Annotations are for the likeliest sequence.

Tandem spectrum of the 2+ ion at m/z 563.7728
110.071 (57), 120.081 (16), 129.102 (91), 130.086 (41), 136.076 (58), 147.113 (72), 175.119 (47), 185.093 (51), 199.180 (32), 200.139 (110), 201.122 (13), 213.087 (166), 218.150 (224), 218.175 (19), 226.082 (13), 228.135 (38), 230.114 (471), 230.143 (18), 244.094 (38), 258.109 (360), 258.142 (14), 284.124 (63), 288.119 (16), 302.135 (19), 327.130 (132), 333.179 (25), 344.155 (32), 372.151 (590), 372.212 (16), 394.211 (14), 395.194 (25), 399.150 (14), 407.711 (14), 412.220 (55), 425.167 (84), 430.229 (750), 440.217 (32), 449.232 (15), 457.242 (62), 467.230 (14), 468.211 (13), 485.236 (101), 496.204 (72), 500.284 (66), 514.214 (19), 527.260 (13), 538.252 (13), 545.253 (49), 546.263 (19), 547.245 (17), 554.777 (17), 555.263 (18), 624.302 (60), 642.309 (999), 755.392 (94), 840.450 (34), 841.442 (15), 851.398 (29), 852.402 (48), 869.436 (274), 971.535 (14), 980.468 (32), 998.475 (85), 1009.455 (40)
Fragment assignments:
m/z 147.11: y1
m/z 218.15: y2
m/z 333.18: y3
m/z 430.23: y4
m/z 545.25: y5
m/z 642.31: y6
m/z 755.39: y7
m/z 869.44: y8
m/z 998.48: y9
m/z 258.11: b2
m/z 372.15: b3
m/z 485.24: b4
m/z 129.10: y1-H2O
m/z 130.09: y1-NH3
m/z 200.14: y2-H2O
m/z 201.12: y2-NH3
m/z 412.22: y4-H2O
m/z 624.30: y6-H2O
m/z 852.40: y8-NH3
m/z 980.47: y9-H2O
m/z 468.21: b4-NH3
m/z 230.11: a2
m/z 344.16: a3
m/z 457.24: a4
m/z 555.26: prec-NH3(2+)
m/z 185.09: int. PD-CO
m/z 213.09: int. PD
m/z 226.08: int. EN-H2O
m/z 228.14: int. NI
m/z 244.09: int. EN
m/z 284.12: int. PDA
m/z 399.15: int. DPDA
m/z 425.17: int. PDPD
m/z 440.22: int. NIPD
m/z 496.20: int. PDPDA
Matches:
* (cam)-AENIPDPDAK (0.85)
Modified residues: carbamidomethylation on the N-terminus
Precursor error: +0.7 ppm
Matched intensity: 86%
Backbone bonds with an ion: 9 of 9
Observed mass: 1125.531 Da

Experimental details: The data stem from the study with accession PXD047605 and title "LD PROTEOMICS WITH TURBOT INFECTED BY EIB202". The sample is from Scophthalmus maximus. Turbot were injected intraperitoneally with PBS, live Edwardsiella piscicida EIB202, or inactivated EIB202 to test how immune stimulation changes the liver lipid droplet proteome. Liver lipid droplets were isolated 48 hours after injection and analysed by label-free quantitative proteomics. Recorded for this sample: material: liver lipid droplets; time: 48 hours post-injection; treatment: PBS injection (control). The protease used was trypsin. Instrument: Q Exactive HF; fragmentation: HCD.